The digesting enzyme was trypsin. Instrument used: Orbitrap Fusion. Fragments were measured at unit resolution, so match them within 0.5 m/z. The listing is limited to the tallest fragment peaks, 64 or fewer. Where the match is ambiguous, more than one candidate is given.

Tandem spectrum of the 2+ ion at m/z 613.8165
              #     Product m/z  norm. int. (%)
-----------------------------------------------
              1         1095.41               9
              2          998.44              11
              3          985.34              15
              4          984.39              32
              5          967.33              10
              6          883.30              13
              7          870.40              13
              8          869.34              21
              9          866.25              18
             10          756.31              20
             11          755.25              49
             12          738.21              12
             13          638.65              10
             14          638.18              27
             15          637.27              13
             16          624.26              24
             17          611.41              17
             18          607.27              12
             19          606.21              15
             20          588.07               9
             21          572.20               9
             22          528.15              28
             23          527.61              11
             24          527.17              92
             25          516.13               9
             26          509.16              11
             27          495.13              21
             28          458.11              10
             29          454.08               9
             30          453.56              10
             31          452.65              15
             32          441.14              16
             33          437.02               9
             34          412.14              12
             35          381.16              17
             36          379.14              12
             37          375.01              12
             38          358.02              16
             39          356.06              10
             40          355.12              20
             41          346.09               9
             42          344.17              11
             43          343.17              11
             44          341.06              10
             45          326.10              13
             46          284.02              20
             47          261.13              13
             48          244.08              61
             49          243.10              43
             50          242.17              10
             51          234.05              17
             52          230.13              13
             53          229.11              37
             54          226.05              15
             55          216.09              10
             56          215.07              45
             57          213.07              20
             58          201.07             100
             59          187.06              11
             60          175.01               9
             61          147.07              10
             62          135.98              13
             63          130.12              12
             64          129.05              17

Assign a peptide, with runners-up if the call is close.
  DLETLQPGEPK (very high, 99%)

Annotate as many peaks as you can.
| m/z | ion |
|---|---|
| 147.07 | y1+ |
| 244.08 | y2+ |
| 527.17 | y5+ |
| 869.34 | y8+ |
| 998.44 | y9+ |
| 229.11 | b2+ |
| 358.02 | b3+ |
| 572.20 | b5+ |
| 129.05 | y1-H2O+ |
| 226.05 | y2-H2O+ |
| 355.12 | y3-H2O+ |
| 412.14 | y4-H2O+ |
| 509.16 | y5-H2O+ |
| 637.27 | y6-H2O+ |
| 638.18 | y6-NH3+ |
| 441.14 | b4-H2O+ |
| 201.07 | a2+ |
| 870.40 | y8+ iso1 |

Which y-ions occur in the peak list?
y1, y2, y5, y8 and y9.

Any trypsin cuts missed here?
No site was missed.

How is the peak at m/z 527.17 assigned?
Ion y5+ is the peak at m/z 527.17: the last 5 residues (PGEPK), charge 1+.